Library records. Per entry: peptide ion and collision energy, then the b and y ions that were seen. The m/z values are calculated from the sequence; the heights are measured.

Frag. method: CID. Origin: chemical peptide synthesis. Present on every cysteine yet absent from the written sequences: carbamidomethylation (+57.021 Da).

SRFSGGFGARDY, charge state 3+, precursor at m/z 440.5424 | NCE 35
```text
182.081 6.7 (y(1))
196.108 0.3 (b(3)++)
227.108 0.7 (y(3)++)
244.140 0.8 (b(2))
262.627 2.4 (y(4)++)
268.135 3.5 (b(5)++)
291.138 52.4 (y(5)++)
296.646 6.5 (b(6)++)
297.108 6.5 (y(2))
364.672 31.1 (y(6)++)
370.180 77.1 (b(7)++)
391.209 1.2 (b(3))
393.182 6.1 (y(7)++)
398.690 33.0 (b(8)++)
421.693 4.8 (y(8)++)
434.209 8.6 (b(9)++)
453.209 18.7 (y(3))
465.209 0.2 (y(9)++)
478.241 1.5 (b(4))
512.260 6.5 (b(10)++)
524.246 27.2 (y(4))
535.262 5.3 (b(5))
538.743 2.2 (y(10)++)
569.773 19.8 (b(11)++)
581.268 100.0 (y(5))
592.284 22.6 (b(6))
728.336 2.2 (y(6))
739.352 27.8 (b(7))
785.358 0.2 (y(7))
796.374 1.4 (b(8))
842.379 0.2 (y(8))
```

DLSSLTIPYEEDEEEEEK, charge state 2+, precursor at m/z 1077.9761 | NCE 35
```text
316.150 0.2 (b(3))
403.182 0.1 (b(4))
405.198 0.2 (y(3))
516.266 1.0 (b(5))
534.241 0.5 (y(4))
583.223 0.1 (y(9)++)
617.314 2.7 (b(6))
663.283 0.3 (y(5))
664.754 0.2 (y(10)++)
713.281 5.6 (y(11)++)
730.398 6.3 (b(7))
769.823 0.2 (y(12)++)
792.326 0.5 (y(6))
820.346 0.1 (y(13)++)
827.451 0.1 (b(8))
876.889 0.5 (y(14)++)
907.353 1.1 (y(7))
963.921 1.2 (y(16)++)
990.514 0.2 (b(9))
1020.463 0.2 (y(17)++)
1036.395 1.5 (y(8))
1119.557 0.2 (b(10))
1165.438 1.3 (y(9))
1248.599 0.1 (b(11))
1328.501 1.1 (y(10))
1363.626 0.1 (b(12))
1425.554 100.0 (y(11))
1492.669 0.1 (b(13))
1538.638 5.3 (y(12))
1621.712 0.3 (b(14))
1639.686 5.0 (y(13))
1750.754 0.3 (b(15))
1752.770 0.4 (y(14))
1839.802 0.1 (y(15))
1879.797 0.2 (b(16))
1926.834 0.1 (y(16))
```

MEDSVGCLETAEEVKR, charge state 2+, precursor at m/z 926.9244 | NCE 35
```text
261.090 0.6 (b(2))
303.214 2.3 (y(2))
376.117 4.6 (b(3))
402.282 5.0 (y(3))
463.149 4.5 (b(4))
481.251 0.9 (y(8)++)
531.325 12.4 (y(4))
562.218 3.6 (b(5))
617.808 1.8 (y(10)++)
619.239 2.3 (b(6))
646.319 16.2 (y(11)++)
660.367 13.8 (y(5))
695.853 17.7 (y(12)++)
731.405 15.8 (y(6))
739.369 49.1 (y(13)++)
779.270 5.4 (b(7))
796.883 36.1 (y(14)++)
832.452 45.2 (y(7))
861.404 9.4 (y(15)++)
892.354 4.1 (b(8))
961.495 37.4 (y(8))
1021.396 7.0 (b(9))
1074.579 30.4 (y(9))
1122.444 1.8 (b(10))
1193.481 2.9 (b(11))
1234.610 20.6 (y(10))
1291.631 100.0 (y(11))
1322.524 2.7 (b(12))
1390.699 8.4 (y(12))
1451.567 3.3 (b(13))
1477.732 3.2 (y(13))
1550.635 2.5 (b(14))
1592.758 3.7 (y(14))
1678.730 1.9 (b(15))
```

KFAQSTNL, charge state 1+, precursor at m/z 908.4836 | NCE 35
```text
276.171 1.3 (b(2))
347.193 12.4 (y(3))
347.208 12.4 (b(3))
434.225 14.2 (y(4))
475.266 15.4 (b(4))
562.283 39.1 (y(5))
562.298 39.1 (b(5))
633.320 21.8 (y(6))
663.346 49.9 (b(6))
777.389 100.0 (b(7))
780.389 32.4 (y(7))
```

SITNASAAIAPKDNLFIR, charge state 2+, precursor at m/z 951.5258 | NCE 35
```text
288.203 0.6 (y(2))
302.171 0.8 (b(3))
416.214 0.7 (b(4))
435.271 4.4 (y(3))
487.251 4.9 (b(5))
537.309 0.5 (y(9)++)
548.355 2.0 (y(4))
574.283 0.8 (b(6))
629.369 4.3 (y(11)++)
645.320 4.1 (b(7))
662.398 23.5 (y(5))
664.888 2.5 (y(12)++)
708.404 7.2 (y(13)++)
716.357 7.9 (b(8))
734.394 1.1 (b(15)++)
743.922 3.2 (y(14)++)
777.425 11.4 (y(6))
800.944 5.1 (y(15)++)
807.928 0.7 (b(16)++)
829.441 6.5 (b(9))
851.468 24.0 (y(16)++)
864.470 2.9 (b(17)++)
900.479 5.3 (b(10))
905.520 3.6 (y(7))
997.531 0.4 (b(11))
1002.573 100.0 (y(8))
1073.610 85.7 (y(9))
1125.626 0.2 (b(12))
1186.694 41.5 (y(10))
1240.653 14.8 (b(13))
1257.731 33.0 (y(11))
1328.769 13.3 (y(12))
1354.696 1.5 (b(14))
1415.801 14.3 (y(13))
1467.780 1.9 (b(15))
1486.838 0.5 (y(14))
1600.881 2.2 (y(15))
1614.849 0.7 (b(16))
1701.928 0.7 (y(16))
1727.933 2.5 (b(17))
```

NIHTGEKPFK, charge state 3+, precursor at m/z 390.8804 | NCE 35
```text
147.113 1.9 (y(1))
183.100 5.7 (b(3)++)
196.121 1.0 (y(3)++)
228.134 8.4 (b(2))
260.168 1.3 (y(4)++)
262.135 0.6 (b(5)++)
294.181 1.7 (y(2))
326.656 0.5 (b(6)++)
353.200 11.8 (y(6)++)
365.193 9.2 (b(3))
391.234 0.3 (y(3))
403.724 9.1 (y(7)++)
439.230 0.7 (b(8)++)
466.241 1.7 (b(4))
472.253 100.0 (y(8)++)
512.764 4.9 (b(9)++)
519.329 3.9 (y(4))
528.795 9.7 (y(9)++)
648.372 0.4 (y(5))
652.305 2.5 (b(6))
705.393 1.6 (y(6))
780.400 0.6 (b(7))
806.441 1.4 (y(7))
```

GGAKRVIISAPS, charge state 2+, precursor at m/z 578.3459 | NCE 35
```text
186.087 0.2 (b(3))
203.103 32.7 (y(2))
274.140 4.4 (y(3))
285.180 0.2 (b(6)++)
314.182 0.4 (b(4))
341.722 1.7 (b(7)++)
361.172 1.9 (y(4))
398.264 6.3 (b(8)++)
441.780 2.9 (b(9)++)
470.283 1.7 (b(5))
474.256 4.1 (y(5))
477.298 33.5 (b(10)++)
485.806 0.8 (y(9)++)
521.324 0.9 (y(10)++)
525.825 19.1 (b(11)++)
549.835 1.6 (y(11)++)
569.352 4.9 (b(6))
587.340 0.4 (y(6))
682.436 15.1 (b(7))
686.408 0.2 (y(7))
795.520 32.3 (b(8))
842.509 2.3 (y(8))
882.552 7.1 (b(9))
953.589 100.0 (b(10))
970.604 0.3 (y(9))
1041.641 0.1 (y(10))
1050.642 0.1 (b(11))
1098.663 0.1 (y(11))
```

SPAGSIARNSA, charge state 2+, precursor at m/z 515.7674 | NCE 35
```text
177.087 4.3 (y(2))
185.092 15.1 (b(2))
256.129 28.3 (b(3))
291.130 3.8 (y(3))
313.151 12.7 (b(4))
316.180 3.5 (y(6)++)
359.696 1.3 (y(7)++)
370.706 4.9 (b(8)++)
388.206 1.5 (y(8)++)
400.183 19.0 (b(5))
423.725 15.0 (y(9)++)
427.728 18.6 (b(9)++)
447.231 29.5 (y(4))
471.244 100.0 (b(10)++)
472.251 61.1 (y(10)++)
518.268 1.1 (y(5))
584.304 8.0 (b(7))
631.352 39.5 (y(6))
718.384 31.6 (y(7))
740.405 15.6 (b(8))
775.406 58.3 (y(8))
846.443 33.0 (y(9))
854.448 8.8 (b(9))
941.480 0.8 (b(10))
943.496 1.0 (y(10))
```

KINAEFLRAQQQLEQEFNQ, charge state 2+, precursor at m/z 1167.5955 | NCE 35
```text
356.229 3.5 (b(3))
408.188 14.0 (y(3))
427.266 4.0 (b(4))
522.303 3.0 (b(9)++)
537.230 12.2 (y(4))
556.309 16.0 (b(5))
586.333 4.9 (b(10)++)
650.362 9.9 (b(11)++)
665.289 36.2 (y(5))
703.377 16.3 (b(6))
714.391 17.9 (b(12)++)
770.933 12.9 (b(13)++)
794.332 18.8 (y(6))
816.410 36.2 (y(13)++)
816.461 36.2 (b(7))
907.416 26.0 (y(7))
954.466 11.2 (y(15)++)
972.562 100.0 (b(8))
989.984 7.6 (y(16)++)
1035.474 24.5 (y(8))
1043.600 75.0 (b(9))
1047.006 17.5 (y(17)++)
1171.658 48.4 (b(10))
```